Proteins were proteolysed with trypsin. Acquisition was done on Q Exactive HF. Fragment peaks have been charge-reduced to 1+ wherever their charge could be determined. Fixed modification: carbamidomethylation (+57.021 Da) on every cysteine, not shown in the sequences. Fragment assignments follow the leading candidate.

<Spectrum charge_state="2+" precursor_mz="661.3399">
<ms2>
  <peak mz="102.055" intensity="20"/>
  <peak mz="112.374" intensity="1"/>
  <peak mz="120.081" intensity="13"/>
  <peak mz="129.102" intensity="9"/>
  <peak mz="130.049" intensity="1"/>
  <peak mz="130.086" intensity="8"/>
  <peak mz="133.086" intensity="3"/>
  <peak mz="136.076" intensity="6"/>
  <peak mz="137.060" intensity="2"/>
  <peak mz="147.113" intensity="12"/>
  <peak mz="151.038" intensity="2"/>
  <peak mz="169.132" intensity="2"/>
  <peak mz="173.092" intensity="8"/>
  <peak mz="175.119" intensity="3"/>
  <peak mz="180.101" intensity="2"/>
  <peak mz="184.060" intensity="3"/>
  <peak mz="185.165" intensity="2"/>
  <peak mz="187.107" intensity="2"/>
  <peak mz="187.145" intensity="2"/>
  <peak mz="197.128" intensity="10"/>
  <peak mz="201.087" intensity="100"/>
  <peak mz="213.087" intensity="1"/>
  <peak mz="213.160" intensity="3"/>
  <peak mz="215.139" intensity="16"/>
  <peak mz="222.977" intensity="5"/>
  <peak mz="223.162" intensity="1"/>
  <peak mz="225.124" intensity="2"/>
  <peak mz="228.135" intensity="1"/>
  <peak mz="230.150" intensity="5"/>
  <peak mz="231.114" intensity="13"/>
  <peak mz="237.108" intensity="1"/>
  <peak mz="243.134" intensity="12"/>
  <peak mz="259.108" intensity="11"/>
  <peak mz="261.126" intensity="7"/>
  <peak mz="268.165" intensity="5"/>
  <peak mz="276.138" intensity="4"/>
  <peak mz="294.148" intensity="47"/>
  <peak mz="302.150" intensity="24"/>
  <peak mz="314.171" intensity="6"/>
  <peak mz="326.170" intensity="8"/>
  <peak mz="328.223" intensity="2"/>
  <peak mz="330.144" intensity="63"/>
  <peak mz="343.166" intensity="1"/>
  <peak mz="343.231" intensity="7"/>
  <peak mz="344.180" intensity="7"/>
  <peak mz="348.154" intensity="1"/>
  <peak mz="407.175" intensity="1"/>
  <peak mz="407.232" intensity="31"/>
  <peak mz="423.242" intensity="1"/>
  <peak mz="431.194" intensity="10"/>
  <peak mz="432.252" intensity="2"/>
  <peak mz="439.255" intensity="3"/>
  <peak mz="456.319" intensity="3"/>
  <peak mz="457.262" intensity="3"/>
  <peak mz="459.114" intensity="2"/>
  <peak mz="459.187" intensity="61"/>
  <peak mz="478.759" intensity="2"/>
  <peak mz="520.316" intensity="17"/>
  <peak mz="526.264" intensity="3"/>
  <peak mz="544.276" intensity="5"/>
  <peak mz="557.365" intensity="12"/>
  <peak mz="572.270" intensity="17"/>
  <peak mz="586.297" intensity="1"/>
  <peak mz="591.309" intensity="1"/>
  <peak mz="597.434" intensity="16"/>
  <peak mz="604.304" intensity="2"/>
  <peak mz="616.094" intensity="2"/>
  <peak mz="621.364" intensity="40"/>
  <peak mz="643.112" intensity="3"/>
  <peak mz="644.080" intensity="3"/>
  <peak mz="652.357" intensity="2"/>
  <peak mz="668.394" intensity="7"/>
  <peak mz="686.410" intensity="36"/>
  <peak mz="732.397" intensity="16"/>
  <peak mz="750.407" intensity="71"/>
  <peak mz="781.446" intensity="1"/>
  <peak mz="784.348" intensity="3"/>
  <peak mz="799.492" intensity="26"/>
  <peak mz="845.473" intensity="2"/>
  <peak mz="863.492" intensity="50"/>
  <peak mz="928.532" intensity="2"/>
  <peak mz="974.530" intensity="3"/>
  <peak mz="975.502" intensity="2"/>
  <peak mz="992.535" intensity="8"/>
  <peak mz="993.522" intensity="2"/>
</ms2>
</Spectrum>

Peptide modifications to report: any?
Yes - cyclisation to pyroglutamate on the N-terminus and oxidation on M10.

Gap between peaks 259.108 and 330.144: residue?
The interval measures 71.036 and matches alanine (A), residue mass 71.037.

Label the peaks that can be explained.
internal AE: 201.087
y6: 750.407
b3: 330.144
b4: 459.187
y7: 863.492
y2: 294.148
y5: 621.364
y6-CH4SO: 686.410
y3: 407.232
y7-CH4SO: 799.492
a3: 302.150
imm(E): 102.055
b5: 572.270
y4: 520.316
internal TL: 215.139
y6-H2O: 732.397
a2: 231.114
imm(F): 120.081
y5-CH4SO: 557.365
internal EI: 243.134
y1: 147.113
b2: 259.108
a4: 431.194
internal TL-H2O: 197.128
y1-H2O: 129.102
y8: 992.535
internal AE-CO: 173.092
y1-NH3: 130.086
internal IET-H2O: 326.170
internal IET: 344.180
internal LM(+15.99): 261.126
internal AEI: 314.171
y2-CH4SO: 230.150
a5: 544.276
y2-H2O: 276.138
b7-H2O: 784.348
y4-CH4SO: 456.319
y8-H2O: 974.530
y7²⁺: 432.252
internal EI-H2O: 225.124
y8-CH4SO: 928.532
internal TLL: 328.223
internal TL-CO: 187.145
y8-NH3: 975.502
y7-H2O: 845.473
y7-H2O²⁺: 423.242
internal FAE: 348.154

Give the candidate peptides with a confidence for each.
{"(-17.03)-QFAEIETLLM(+15.99)K": "high"}

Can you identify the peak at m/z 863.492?
m/z: 863.492 | Ion: y7 | Description: the last 7 residues (IETLLMK), charge 1+